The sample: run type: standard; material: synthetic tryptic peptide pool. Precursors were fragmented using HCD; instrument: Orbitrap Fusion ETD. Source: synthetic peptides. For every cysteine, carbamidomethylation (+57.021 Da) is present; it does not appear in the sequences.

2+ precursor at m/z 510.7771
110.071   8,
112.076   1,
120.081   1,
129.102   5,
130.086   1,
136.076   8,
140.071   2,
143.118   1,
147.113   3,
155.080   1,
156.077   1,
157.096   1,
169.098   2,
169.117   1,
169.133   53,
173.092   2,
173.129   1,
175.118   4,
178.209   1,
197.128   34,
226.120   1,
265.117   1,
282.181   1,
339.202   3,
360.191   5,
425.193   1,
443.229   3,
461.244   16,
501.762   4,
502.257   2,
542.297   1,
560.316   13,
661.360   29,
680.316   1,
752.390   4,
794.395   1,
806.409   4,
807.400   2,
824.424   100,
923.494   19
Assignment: PVYTVSQAR [firm]
Formula: C45H73N13O14; Calculated monoisotopic mass: 1019.5400 Da; Precursor error: -0.3 ppm; Share of listed intensity explained: 76%; Cleavages seen: 4 of 8; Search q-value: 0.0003; Observed mass: 1019.540 Da; Peptide ends: one end was not made by the enzyme; Residues whose order the peaks leave open: T4-A8
What each peak is:
imm. Y	136.08
a2	169.13
y1	175.12
b2	197.13
internal YT	265.12
b3	360.19
b4-H2O	443.23
b5-H2O	542.30
y6	661.36
y7-H2O	806.41
y7-NH3	807.40
y7	824.42
y8	923.49